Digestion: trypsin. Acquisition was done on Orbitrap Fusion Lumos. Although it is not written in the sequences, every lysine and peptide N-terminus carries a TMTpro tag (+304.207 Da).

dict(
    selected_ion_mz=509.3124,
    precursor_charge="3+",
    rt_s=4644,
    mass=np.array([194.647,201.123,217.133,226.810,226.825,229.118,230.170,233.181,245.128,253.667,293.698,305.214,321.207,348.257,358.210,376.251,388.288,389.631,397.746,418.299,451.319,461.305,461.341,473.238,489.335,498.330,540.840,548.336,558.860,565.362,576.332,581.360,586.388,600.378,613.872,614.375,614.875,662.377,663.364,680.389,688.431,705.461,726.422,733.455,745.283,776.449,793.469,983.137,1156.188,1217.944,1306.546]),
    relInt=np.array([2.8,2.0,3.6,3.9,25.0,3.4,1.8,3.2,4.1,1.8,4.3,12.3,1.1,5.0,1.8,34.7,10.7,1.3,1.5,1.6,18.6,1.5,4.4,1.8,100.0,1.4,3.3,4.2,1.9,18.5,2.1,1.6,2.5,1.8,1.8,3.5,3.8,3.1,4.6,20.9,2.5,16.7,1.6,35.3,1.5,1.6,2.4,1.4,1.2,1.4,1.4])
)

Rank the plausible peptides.
- ALPFIDNK	98%

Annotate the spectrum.
b2 (489.335); b4 (733.455); b1 (376.251); y3 (680.389); y1 (451.319); y2 (565.362); a4 (705.461); intact tag (305.214); a1 (348.257); y3-NH3 (663.364); a2 (461.341); y2-NH3 (548.336); PF internal (245.128); PF-CO internal (217.133); ID internal (229.118); y3-H2O (662.377); b3 (586.388); y4 (793.469); ID-CO internal (201.123); LPF internal (358.210); PFID internal (473.238); y4-NH3 (776.449)